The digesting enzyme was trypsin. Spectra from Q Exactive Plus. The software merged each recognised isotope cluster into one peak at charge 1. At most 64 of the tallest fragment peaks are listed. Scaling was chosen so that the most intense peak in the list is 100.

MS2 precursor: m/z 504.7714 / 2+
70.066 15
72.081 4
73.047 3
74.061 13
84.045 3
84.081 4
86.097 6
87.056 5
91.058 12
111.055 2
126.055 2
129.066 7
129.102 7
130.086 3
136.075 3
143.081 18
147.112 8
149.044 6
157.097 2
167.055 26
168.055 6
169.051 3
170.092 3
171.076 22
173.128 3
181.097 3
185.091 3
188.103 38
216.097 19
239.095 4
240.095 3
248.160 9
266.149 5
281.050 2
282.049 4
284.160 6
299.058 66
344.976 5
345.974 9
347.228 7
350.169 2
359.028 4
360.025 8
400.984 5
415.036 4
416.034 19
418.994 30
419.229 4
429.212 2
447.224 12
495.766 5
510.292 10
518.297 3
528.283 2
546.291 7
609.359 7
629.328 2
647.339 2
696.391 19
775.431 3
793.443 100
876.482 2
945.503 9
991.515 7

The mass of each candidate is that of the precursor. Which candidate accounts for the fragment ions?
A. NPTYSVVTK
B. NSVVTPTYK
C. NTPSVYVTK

Option C: NTPSVYVTK. b and y ions matched: 4 for A, 1 for B and 8 for C.

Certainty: high
Marked peaks:
  70.066 imm P
  72.081 imm V
  74.061 imm T
  84.081 imm K-NH3
  87.056 a1
  129.102 y1-H2O
  130.086 y1-NH3
  136.075 imm Y
  147.112 y1
  157.097 internal PS-CO
  185.091 internal PS
  188.103 a2
  216.097 b2
  248.160 y2
  266.149 internal PSV-H2O
  284.160 internal PSV
  347.228 y3
  350.169 internal SVY
  447.224 internal PSVY
  495.766 parent-H2O²⁺
  510.292 y4
  546.291 internal PSVYV
  609.359 y5
  647.339 internal PSVYVT
  696.391 y6
  775.431 y7-H2O
  793.443 y7
  876.482 y8-H2O